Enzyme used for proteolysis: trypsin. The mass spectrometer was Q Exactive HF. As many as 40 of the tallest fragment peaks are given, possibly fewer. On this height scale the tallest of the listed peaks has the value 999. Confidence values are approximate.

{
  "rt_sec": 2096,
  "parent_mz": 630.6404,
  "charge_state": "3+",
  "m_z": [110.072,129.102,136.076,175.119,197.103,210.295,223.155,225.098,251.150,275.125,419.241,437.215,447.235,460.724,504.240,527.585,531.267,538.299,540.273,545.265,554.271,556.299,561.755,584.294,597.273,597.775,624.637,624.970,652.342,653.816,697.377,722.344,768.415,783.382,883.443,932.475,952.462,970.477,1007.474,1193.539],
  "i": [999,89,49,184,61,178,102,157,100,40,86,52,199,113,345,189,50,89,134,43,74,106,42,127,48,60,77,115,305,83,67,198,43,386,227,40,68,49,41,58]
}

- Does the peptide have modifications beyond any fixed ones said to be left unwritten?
  Yes, it carries cyclisation to pyroglutamate on the N-terminus.

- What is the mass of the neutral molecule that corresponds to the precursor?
  1888.899 Da; that is (m/z − 1.00728) times 3.

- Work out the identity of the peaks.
  imm. H = 110.072 | imm. Y = 136.076 | y1 = 175.119 | internal-SH-CO = 197.103 | internal-HL-CO = 223.155 | internal-SH = 225.098 | internal-HL = 251.150 | internal-HH = 275.125 | a4 = 419.241 | internal-HLAD = 437.215 | b4 = 447.235 | y7^2 = 460.724 | y8^2 = 504.240 | y13^3 = 527.585 | y4 = 538.299 | b10-H2O^2 = 545.265 | b10^2 = 554.271 | a5 = 556.299 | y9^2 = 561.755 | b5 = 584.294 | y10^2 = 597.273 | y10^2 13C = 597.775 | prec-H2O^3 = 624.637 | prec-NH3^3 = 624.970 | y5 = 652.342 | y11^2 = 653.816 | b6 = 697.377 | y12^2 = 722.344 | b7 = 768.415 | y6 = 783.382 | b8 = 883.443 | b9-H2O = 952.462 | b9 = 970.477 | y8 = 1007.474 | y10 = 1193.539

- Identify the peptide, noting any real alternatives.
  (-17.03)-QVVHHLADSHMNSYIR 99%